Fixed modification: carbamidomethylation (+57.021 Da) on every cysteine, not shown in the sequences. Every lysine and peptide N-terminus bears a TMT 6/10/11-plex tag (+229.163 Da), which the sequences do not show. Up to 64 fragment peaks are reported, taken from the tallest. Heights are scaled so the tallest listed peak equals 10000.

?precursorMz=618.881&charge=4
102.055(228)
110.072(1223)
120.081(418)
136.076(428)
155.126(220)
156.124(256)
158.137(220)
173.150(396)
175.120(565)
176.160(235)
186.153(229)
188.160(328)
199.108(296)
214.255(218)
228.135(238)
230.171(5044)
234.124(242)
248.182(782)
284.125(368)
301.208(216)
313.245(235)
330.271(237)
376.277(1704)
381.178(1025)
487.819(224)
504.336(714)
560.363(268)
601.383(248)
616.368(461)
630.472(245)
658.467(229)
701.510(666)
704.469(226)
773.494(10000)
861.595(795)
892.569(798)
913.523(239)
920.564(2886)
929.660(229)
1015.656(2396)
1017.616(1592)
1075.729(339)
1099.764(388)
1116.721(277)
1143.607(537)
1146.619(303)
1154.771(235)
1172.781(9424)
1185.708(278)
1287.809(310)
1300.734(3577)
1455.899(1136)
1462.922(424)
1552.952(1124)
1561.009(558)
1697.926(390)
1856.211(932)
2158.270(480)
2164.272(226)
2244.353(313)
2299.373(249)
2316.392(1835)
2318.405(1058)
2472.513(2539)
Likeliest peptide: AKDFPPADPTIKQK [99%]
Modified residues: only the fixed ones; Theoretical neutral mass: 2471.4923 Da; Matched intensity: 70%; Cleavages seen: 11 of 13; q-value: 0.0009; Source protein: Glutathione S-transferase theta-1 (GSTT1, P30711); Residues: 217-230
Annotated peaks:
| m/z | ion |
|---|---|
| 120.081 | F immonium |
| 199.108 | internal-PT |
| 230.171 | intact tag |
| 284.125 | internal-PAD |
| 301.208 | b1 |
| 376.277 | y1 |
| 381.178 | internal-PPAD |
| 504.336 | y2 |
| 630.472 | a2 |
| 658.467 | b2 |
| 773.494 | b3 |
| 861.595 | y3 |
| 892.569 | a4 |
| 920.564 | b4 |
| 1017.616 | b5 |
| 1075.729 | y5 |
| 1154.771 | y6-18 |
| 1172.781 | y6 |
| 1185.708 | b7 |
| 1287.809 | y7 |
| 1300.734 | b8 |
| 1455.899 | y9 |
| 1552.952 | y10 |
| 2472.513 | precursor |

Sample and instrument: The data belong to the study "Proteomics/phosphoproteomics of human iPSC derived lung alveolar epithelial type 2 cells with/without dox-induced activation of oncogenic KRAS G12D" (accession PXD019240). Origin (species): Homo sapiens. Sample conditions: strain: iPSC line with NKX2-1 GFP and SFTPC tdTomato reporters; material: iPSC-derived alveolar epithelial type 2 cells; genotype: doxycycline-inducible KRAS G12D in AAVS1; extract: whole proteome; tmt mix: doxycycline vs vehicle. Peptides were produced with trypsin as the protease. Instrument = Q Exactive HF-X. Fragment m/z values are singly charged equivalents where a charge could be assigned, and as recorded otherwise.